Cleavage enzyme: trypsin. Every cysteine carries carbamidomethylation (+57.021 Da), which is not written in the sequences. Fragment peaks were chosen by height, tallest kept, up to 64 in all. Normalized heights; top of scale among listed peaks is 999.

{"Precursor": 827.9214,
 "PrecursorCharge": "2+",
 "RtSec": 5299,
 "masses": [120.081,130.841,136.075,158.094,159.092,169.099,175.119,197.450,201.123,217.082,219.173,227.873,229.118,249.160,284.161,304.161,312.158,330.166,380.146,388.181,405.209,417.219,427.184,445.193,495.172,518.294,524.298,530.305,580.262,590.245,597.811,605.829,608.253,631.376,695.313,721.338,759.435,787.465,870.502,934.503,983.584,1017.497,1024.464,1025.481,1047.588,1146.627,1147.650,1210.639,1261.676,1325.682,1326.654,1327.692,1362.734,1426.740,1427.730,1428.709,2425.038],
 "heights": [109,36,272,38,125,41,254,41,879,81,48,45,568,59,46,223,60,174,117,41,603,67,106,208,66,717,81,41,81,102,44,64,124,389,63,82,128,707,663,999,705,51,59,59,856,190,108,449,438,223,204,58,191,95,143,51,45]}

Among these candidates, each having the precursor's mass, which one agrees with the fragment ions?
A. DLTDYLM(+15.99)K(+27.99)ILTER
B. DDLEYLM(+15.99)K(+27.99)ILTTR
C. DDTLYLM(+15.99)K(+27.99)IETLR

Option: A; peptide: DLTDYLM(+15.99)K(+27.99)ILTER.

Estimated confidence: 90%
Identified fragments:
175.119: y1 +R
304.161: y2 +E
405.209: y3 +T
518.294: y4 +L
631.376: y5 +I
787.465: y6 +K(+27.99)
934.503: y7 +M(+15.99)
1047.588: y8 +L
524.298: y8++
1210.639: y9 +Y
605.829: y9++
1325.682: y10 +D
1426.740: y11 +T
229.118: b2 +DL
330.166: b3 +T
445.193: b4 +D
608.253: b5 +Y
721.338: b6 +L
1024.464: b8 +M(+15.99)K(+27.99)
158.094: y1-NH3
388.181: y3-NH3
870.502: y7-CH4SO
983.584: y8-CH4SO
1261.676: y10-CH4SO
1362.734: y11-CH4SO
312.158: b3-H2O
427.184: b4-H2O
590.245: b5-H2O
201.123: a2
580.262: a5
217.082: internal TD
380.146: internal TDY
417.219: internal LM(+15.99)K(+27.99)
530.305: internal LM(+15.99)K(+27.99)I
136.075: Imm-Y